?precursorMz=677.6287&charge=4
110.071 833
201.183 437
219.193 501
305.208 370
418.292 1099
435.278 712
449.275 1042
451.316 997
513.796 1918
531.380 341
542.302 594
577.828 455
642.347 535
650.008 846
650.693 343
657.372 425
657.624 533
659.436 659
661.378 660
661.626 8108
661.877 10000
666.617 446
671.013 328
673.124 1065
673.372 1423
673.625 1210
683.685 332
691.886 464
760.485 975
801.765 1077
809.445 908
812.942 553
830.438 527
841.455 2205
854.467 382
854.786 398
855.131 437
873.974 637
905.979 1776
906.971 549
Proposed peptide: (itraq8)-IIQTHEGAEVLEK(itraq8)VETM(ox)R
Match probability: 99%
Lower-ranked matches: nothing close
Modifications: an iTRAQ 8-plex tag on the N-terminus, an iTRAQ 8-plex tag on K13 and oxidation on M17
Theoretical neutral mass: 2706.4836 Da
Explained intensity: 79%
Organism: Phaeodactylum tricornutum
Observed mass: 2706.486 Da
Order not shown by the fragments: L11-E12, K13-R18
Peak assignments: 110.07 (Imm-H) | 418.29 (b1) | 449.28 (b5^2+) | 513.80 (b6^2+) | 531.38 (b2) | 542.30 (b7^2+) | 577.83 (b8^2+) | 642.35 (b9^2+) | 650.01 (y14^3+) | 659.44 (b3) | 661.63 (prec-CH4SO^4+) | 661.88 (prec-CH4SO^4+ isotope) | 673.12 (prec-H2O^4+) | 673.37 (prec-NH3^4+) | 673.63 (prec-NH3^4+ isotope) | 683.69 (y15^3+) | 691.89 (b10^2+) | 760.49 (b4) | 812.94 (b12^2+) | 841.46 (y12^2+) | 873.97 (y13-CH4SO^2+) | 905.98 (y13^2+)

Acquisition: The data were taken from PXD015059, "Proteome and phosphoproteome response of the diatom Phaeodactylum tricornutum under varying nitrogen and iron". The biological material was derived from Phaeodactylum tricornutum. For digestion, trypsin was used. Spectrometer: LTQ Orbitrap Velos.